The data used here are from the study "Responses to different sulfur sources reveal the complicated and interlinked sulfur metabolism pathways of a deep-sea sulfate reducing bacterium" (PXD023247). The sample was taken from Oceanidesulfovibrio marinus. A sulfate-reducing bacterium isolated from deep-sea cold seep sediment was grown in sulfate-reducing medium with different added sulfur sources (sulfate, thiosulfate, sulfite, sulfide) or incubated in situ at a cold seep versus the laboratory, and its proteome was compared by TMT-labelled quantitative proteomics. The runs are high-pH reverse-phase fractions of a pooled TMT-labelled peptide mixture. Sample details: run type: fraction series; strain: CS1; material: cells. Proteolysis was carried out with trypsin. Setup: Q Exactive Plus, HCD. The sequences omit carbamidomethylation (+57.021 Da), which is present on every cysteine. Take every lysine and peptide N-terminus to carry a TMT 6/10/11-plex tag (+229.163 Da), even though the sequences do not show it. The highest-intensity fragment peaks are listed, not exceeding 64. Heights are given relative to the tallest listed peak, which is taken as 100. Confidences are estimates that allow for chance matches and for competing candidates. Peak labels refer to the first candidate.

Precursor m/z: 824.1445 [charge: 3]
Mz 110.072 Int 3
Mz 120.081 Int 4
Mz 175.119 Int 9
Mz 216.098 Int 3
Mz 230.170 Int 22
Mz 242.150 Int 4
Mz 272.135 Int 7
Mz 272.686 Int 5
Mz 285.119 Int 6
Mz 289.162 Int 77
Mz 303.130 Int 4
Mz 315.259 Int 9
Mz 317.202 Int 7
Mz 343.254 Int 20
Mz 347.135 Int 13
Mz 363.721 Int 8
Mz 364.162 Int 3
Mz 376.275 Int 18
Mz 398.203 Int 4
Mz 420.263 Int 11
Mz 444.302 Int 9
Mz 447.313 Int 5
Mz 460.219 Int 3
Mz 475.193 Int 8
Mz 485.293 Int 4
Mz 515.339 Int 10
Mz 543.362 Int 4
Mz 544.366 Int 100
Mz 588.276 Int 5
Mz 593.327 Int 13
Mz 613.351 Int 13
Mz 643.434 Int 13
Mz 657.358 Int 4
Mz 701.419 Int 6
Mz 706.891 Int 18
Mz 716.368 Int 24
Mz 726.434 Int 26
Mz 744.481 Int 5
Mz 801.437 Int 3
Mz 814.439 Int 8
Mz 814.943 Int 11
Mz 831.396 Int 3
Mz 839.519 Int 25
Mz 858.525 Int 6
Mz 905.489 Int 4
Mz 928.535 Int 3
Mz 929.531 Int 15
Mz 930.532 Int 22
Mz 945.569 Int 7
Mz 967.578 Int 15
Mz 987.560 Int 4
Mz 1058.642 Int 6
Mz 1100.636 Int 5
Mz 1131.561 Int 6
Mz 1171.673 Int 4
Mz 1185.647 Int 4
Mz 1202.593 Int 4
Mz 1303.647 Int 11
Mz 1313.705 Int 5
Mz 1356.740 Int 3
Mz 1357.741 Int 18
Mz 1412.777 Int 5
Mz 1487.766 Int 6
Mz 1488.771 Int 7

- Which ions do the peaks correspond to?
  376.28 y1 +K, 447.31 y2 +A, 544.37 y3 +P, 272.69 y3 2+, 643.43 y4 +V, 744.48 y5 +T, 858.53 y6 +N, 1058.64 y8 +LS, 929.53 y14 2+, 317.20 b1 +S, 485.29 b3 +PA, 613.35 b4 +Q, 726.43 b5 +I, 839.52 b6 +L, 967.58 b7 +Q, 1185.65 b8 +W[+31.9898], 1313.71 b9 +Q, 1412.78 b10 +V, 928.54 y7-NH3, 285.12 internal-SNT-H2O, 303.13 internal-SNT, 460.22 internal-LQW[+31.9898], 475.19 internal-QW[+31.9898]Q, 588.28 internal-LQW[+31.9898]Q, 230.17 tag ion

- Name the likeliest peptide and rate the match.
  SPAQILQW[+31.9898]QVLSNTVPAK (high, 90%)

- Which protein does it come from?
  Kappa-casein (CSN3, P02668, Bos taurus), residues 90 to 107.

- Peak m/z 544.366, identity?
  m/z 544.366 = y3; the last 3 residues (PAK), charge 1+.

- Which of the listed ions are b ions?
  b1, b3, b4, b5, b6, b7, b8, b9 and b10.

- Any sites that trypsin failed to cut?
  No.